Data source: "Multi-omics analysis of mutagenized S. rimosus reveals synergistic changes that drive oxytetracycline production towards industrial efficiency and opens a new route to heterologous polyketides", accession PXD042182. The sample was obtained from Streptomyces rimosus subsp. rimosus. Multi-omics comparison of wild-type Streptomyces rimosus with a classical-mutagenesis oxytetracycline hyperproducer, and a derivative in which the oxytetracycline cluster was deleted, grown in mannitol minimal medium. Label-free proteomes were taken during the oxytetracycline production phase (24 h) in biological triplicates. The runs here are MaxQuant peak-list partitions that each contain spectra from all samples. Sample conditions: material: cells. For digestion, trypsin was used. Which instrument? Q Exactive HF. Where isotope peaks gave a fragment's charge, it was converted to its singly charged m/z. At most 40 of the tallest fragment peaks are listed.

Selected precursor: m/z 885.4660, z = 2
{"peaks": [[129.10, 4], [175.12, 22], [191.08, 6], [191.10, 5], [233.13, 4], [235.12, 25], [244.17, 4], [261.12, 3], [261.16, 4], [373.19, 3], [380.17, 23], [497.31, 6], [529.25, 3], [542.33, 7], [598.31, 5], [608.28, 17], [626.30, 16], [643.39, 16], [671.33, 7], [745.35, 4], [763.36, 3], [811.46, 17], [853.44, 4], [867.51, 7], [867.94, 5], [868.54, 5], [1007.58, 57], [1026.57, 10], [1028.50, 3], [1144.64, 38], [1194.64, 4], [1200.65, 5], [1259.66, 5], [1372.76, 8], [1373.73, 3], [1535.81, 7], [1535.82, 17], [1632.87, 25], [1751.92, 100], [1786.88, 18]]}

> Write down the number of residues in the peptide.
It has 15 residues.

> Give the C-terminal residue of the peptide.
R (arginine).

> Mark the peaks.
175.12 (y_1+) | 811.46 (y_7+) | 1007.58 (y_9+) | 1144.64 (y_10+) | 1259.66 (y_11+) | 1372.76 (y_12+) | 1535.81 (y_13+) | 1632.87 (y_14+) | 235.12 (b_2+) | 626.30 (b_5+) | 763.36 (b_6+) | 380.17 (b_3-H2O+) | 608.28 (b_5-H2O+) | 745.35 (b_6-H2O+) | 233.13 (int(PY-CO)) | 261.12 (int(PY))

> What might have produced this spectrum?
HPYLDHPVPLAFAHR
Chance of being right: 99%

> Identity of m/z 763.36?
What appears at m/z 763.36 is b_6+, namely the first 6 residues (HPYLDH), charge 1+.